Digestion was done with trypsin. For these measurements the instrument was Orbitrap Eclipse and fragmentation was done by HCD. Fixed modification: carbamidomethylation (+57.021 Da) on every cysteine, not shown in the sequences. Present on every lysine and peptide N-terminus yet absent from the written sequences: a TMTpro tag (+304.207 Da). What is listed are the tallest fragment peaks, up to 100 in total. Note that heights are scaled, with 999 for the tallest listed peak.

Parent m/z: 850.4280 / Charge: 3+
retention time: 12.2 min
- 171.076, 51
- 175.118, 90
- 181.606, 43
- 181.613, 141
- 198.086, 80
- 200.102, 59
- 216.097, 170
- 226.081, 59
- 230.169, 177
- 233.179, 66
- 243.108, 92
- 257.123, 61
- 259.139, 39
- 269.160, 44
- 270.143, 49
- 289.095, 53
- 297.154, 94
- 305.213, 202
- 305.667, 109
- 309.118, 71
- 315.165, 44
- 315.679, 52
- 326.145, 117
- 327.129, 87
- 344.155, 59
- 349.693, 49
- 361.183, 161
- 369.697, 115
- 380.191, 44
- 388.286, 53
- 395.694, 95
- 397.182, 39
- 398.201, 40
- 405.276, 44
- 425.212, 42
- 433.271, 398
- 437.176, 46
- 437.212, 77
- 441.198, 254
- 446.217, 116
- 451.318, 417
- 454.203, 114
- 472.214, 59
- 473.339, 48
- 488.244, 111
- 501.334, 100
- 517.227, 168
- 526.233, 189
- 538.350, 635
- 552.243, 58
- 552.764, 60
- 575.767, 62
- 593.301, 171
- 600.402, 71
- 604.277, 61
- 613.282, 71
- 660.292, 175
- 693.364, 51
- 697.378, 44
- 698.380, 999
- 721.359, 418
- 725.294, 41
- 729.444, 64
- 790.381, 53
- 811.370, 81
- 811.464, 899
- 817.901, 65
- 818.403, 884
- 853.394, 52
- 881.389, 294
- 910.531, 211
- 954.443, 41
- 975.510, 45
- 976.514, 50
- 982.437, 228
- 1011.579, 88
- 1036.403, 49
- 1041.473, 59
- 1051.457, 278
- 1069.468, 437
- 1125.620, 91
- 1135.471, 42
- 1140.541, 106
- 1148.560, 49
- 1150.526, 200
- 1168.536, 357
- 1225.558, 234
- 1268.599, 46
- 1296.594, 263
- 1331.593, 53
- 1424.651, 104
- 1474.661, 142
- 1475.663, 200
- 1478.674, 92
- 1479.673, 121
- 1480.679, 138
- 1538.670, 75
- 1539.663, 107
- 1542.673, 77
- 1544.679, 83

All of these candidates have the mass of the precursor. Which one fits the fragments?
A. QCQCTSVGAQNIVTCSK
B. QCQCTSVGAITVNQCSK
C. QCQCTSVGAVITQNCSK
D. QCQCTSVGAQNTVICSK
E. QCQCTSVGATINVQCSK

The peptide is QCQCTSVGAQNTVICSK (D).

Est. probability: 99%
Assigned peaks:
451.318  y1
538.350  y2
698.380  y3
349.693  y3++
811.464  y4
910.531  y5
1011.579  y6
1125.620  y7
433.271  b1
593.301  b2
721.359  b3
881.389  b4
982.437  b5
1069.468  b6
1168.536  b7
1225.558  b8
1296.594  b9
1424.651  b10
1051.457  b6-H2O
1150.526  b7-H2O
405.276  a1
693.364  a3
853.394  a4
954.443  a5
1041.473  a6
1140.541  a7
1268.599  a9
198.086  internal-NT-H2O
200.102  internal-AQ
216.097  internal-NT
243.108  internal-QN
257.123  internal-GAQ
289.095  internal-CQ
297.154  internal-NTV-H2O
315.165  internal-NTV
326.145  internal-QNT-H2O
344.155  internal-QNT
305.213  cleaved tag